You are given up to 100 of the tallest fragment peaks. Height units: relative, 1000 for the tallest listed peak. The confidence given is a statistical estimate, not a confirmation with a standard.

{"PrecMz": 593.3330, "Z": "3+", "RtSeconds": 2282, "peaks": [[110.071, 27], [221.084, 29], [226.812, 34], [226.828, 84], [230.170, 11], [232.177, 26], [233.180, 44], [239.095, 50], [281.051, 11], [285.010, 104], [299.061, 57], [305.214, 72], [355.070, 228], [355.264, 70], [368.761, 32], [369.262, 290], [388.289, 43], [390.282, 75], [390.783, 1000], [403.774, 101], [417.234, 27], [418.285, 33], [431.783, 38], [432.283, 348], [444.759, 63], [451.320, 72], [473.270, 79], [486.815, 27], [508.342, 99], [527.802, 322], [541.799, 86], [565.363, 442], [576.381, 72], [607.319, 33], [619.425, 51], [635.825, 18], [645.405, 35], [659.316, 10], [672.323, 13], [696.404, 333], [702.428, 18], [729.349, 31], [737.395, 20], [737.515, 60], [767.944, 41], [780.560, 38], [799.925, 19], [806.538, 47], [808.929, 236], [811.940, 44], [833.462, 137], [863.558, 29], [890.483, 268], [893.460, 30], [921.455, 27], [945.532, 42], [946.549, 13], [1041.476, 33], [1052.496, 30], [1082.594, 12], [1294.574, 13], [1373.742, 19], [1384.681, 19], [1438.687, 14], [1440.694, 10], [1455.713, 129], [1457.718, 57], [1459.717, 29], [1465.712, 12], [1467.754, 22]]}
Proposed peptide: [TMTpro]-K[TMTpro]C[Trioxidation]GHMGGK[TMTpro]
Match confidence: probable, 90%
Share of listed intensity explained: 36%; Cleavages seen: 7 of 7; Neutral mass: 1776.977 Da; Residues whose order the peaks leave open: none
Labelled peaks:
110.071	H immonium
305.214	tag ion
369.262	b1^2
417.234	y5^2
444.759	b2^2
451.320	y1
473.270	b3^2
508.342	y2
541.799	b4^2
565.363	y3
607.319	b5^2
635.825	b6^2
696.404	y4
737.515	b1
833.462	y5
890.483	y6
945.532	b3
1041.476	y7
1082.594	b4

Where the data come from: Proteins were digested with trypsin. Mass spectrometer used: Orbitrap Fusion Lumos.